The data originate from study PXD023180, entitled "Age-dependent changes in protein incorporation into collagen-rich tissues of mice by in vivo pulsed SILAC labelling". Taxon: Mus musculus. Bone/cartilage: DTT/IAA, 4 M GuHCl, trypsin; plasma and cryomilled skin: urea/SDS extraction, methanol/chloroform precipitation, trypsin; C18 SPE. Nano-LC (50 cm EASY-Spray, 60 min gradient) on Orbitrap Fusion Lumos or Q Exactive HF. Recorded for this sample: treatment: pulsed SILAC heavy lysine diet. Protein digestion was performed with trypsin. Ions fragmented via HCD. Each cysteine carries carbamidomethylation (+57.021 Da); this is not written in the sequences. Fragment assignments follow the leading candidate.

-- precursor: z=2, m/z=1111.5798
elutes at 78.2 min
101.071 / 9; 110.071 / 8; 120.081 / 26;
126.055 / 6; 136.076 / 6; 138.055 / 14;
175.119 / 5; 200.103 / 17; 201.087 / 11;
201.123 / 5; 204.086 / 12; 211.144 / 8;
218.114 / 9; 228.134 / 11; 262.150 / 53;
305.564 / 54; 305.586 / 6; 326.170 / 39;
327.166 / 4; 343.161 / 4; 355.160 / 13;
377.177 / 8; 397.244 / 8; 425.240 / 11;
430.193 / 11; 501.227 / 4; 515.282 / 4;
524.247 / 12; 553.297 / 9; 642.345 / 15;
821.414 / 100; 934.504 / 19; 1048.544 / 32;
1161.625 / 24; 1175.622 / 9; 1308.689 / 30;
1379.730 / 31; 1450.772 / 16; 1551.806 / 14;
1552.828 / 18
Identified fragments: y1 (175.119); y2 (262.150); y3 (377.177); y4 (524.247); y7 (821.414); y8 (934.504); y9 (1048.544); y10 (1161.625); y11 (1308.689); y12 (1379.730); y13 (1450.772); y14 (1551.806); b4 (343.161); b5 (430.193); internal-SL (201.123); internal-LP (211.144); internal-LN (228.134); imm Q (101.071); imm F (120.081)
Top hit: GLDGSLQTAAFLNLPSLFDSR
Certainty: 0.99
Mods: none; Chemical formula: C99H156N26O32; Intensity explained: 60%; Bonds covered: 14 of 20; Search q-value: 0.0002; Taxon: Mus musculus; Measured neutral mass: 2221.145 Da; Stretches of unproven order: G1-G4, L6-Q7, P15-L17